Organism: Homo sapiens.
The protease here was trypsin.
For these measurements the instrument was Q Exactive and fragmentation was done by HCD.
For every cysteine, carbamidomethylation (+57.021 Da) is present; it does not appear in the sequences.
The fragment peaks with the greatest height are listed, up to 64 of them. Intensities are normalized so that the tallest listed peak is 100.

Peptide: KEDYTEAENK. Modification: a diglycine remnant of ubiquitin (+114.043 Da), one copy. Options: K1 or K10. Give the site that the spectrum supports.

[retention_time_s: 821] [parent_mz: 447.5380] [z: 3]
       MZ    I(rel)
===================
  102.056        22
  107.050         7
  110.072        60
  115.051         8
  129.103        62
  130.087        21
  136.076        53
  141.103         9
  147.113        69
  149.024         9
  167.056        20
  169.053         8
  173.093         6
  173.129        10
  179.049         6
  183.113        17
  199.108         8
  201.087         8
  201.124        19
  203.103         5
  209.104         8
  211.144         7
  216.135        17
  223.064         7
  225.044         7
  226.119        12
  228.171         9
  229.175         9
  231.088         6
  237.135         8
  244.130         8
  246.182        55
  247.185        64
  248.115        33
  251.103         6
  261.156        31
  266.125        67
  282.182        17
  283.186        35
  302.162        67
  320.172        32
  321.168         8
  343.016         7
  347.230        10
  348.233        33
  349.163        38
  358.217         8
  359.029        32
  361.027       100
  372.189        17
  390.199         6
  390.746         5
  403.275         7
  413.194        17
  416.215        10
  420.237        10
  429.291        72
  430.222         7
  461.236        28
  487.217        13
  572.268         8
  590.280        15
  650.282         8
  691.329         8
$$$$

Site assignment: K1 (K(+114.04)EDYTEAENK). The ion evidence from y1 at 147.113, b2 at 372.189 and y4 at 461.236 matches a modified K1 and not a modification on K10.

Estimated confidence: 0.99
Labelled peaks:
m/z 147.113: y1
m/z 261.156: y2
m/z 390.199: y3
m/z 461.236: y4
m/z 590.280: y5
m/z 691.329: y6
m/z 372.189: b2
m/z 487.217: b3
m/z 650.282: b4
m/z 129.103: y1-H2O
m/z 130.087: y1-NH3
m/z 244.130: y2-NH3
m/z 572.268: y5-H2O
m/z 102.056: immonium E
m/z 136.076: immonium Y